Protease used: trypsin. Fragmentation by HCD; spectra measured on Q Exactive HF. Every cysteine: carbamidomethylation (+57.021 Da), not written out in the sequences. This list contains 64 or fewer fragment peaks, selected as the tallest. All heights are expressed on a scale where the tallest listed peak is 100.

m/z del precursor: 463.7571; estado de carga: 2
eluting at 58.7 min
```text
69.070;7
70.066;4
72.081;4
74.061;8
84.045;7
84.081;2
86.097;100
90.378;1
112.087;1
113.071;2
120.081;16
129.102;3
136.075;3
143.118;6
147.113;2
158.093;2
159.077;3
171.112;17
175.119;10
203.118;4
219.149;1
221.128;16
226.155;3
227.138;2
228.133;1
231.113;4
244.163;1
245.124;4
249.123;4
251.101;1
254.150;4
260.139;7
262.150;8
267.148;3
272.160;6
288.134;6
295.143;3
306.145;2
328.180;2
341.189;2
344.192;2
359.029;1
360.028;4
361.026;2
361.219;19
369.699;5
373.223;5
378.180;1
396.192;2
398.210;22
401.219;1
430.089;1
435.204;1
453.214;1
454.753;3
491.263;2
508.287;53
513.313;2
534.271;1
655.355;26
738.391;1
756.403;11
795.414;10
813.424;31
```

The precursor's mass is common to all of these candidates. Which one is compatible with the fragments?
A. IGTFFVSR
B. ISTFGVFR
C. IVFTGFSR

A. Counting the matched b and y ions gives 10 for A, 2 for B and 3 for C.

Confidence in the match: 99%
Assigned peaks:
m/z 72.08: imm(V)
m/z 74.06: imm(T)
m/z 86.10: imm(L/I)
m/z 112.09: imm(R-NH3)
m/z 120.08: imm(F)
m/z 143.12: a2
m/z 158.09: y1-NH3
m/z 159.08: int GT
m/z 171.11: b2
m/z 175.12: y1
m/z 221.13: int TF-CO
m/z 231.11: int TF-H2O
m/z 244.16: a3
m/z 245.12: y2-NH3
m/z 249.12: int TF
m/z 254.15: b3-H2O
m/z 262.15: y2
m/z 267.15: int FF-CO
m/z 272.16: b3
m/z 288.13: int GTF-H2O
m/z 295.14: int FF
m/z 306.15: int GTF
m/z 328.18: y5(2+)
m/z 344.19: y3-NH3
m/z 361.22: y3
m/z 369.70: y6-H2O(2+)
m/z 378.18: int TFF-H2O
m/z 396.19: int TFF
m/z 398.21: y7-H2O(2+)
m/z 401.22: b4-H2O
m/z 453.21: int GTFF
m/z 454.75: p-H2O(2+)
m/z 491.26: y4-NH3
m/z 508.29: y4
m/z 655.36: y5
m/z 738.39: y6-H2O
m/z 756.40: y6
m/z 795.41: y7-H2O
m/z 813.42: y7